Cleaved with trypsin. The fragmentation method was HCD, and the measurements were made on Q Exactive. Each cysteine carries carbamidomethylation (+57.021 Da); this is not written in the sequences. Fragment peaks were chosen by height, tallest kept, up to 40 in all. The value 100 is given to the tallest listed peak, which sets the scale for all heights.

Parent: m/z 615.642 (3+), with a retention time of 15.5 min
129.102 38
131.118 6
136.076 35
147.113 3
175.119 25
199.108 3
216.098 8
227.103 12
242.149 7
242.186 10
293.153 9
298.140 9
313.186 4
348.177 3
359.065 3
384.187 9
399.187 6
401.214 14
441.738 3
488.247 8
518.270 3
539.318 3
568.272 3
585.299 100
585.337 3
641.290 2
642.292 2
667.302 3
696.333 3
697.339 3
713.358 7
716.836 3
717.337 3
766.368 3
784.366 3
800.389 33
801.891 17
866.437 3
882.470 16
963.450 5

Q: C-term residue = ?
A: Arginine (R).

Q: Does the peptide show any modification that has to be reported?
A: No modification to report.

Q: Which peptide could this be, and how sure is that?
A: {"KLPEATNQYSQPSPER": "99%"}

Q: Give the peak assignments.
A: Imm-Y at 136.076, y1 at 175.119, internal-PE-CO at 199.108, internal-TN at 216.098, internal-PE at 227.103, b2 at 242.186, y5(2+) at 293.153, internal-PEA at 298.140, y6-H2O(2+) at 348.177, y3-NH3 at 384.187, internal-PEAT at 399.187, y3 at 401.214, b8(2+) at 441.738, y4 at 488.247, b5 at 539.318, y5-NH3 at 568.272, y5 at 585.299, internal-PEATNQ at 641.290, y6-NH3 at 696.333, y6 at 713.358, y7 at 800.389, b8 at 882.470, y8 at 963.450